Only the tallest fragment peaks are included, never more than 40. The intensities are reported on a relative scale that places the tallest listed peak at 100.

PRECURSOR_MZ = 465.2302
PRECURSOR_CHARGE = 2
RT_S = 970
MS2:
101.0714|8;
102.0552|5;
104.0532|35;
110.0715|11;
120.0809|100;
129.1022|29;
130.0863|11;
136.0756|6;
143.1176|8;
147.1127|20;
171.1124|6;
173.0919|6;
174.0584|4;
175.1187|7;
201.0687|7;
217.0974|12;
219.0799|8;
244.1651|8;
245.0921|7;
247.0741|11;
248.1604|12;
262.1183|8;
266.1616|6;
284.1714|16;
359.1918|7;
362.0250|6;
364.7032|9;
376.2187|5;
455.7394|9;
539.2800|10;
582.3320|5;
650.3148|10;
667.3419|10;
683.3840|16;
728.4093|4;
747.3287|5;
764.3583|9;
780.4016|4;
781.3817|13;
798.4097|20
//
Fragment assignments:
imm M 104.0532
imm H 110.0715
y1-H2O 129.1022
y1-NH3 130.0863
y1 147.1127
a2 219.0799
b2 247.0741
y2-H2O 266.1616
y2 284.1714
y5 582.3320
y6 683.3840
y7-H2O 780.4016
y7-NH3 781.3817
y7 798.4097
Candidates, best first:
1) MDTNAIHK (98%)
Formula: C38H64N12O13S
Protein match: Mitochondrial import receptor subunit TOM7 homolog (Mp_3g23620, A0AAF6B417)
Order taken from the database: N4-I6

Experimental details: Organism(s): Marchantia polymorpha. Sample conditions: run type: fraction series; material: thallus with rhizoids; pooled conditions: Tak-1, Tak-2, Mpfer-1, Mpmri-1; extract: strong cation exchange fractionation; fraction: SCX fraction 6. The enzyme used for digestion was trypsin. Fragmentation by HCD; spectra measured on Q Exactive Plus.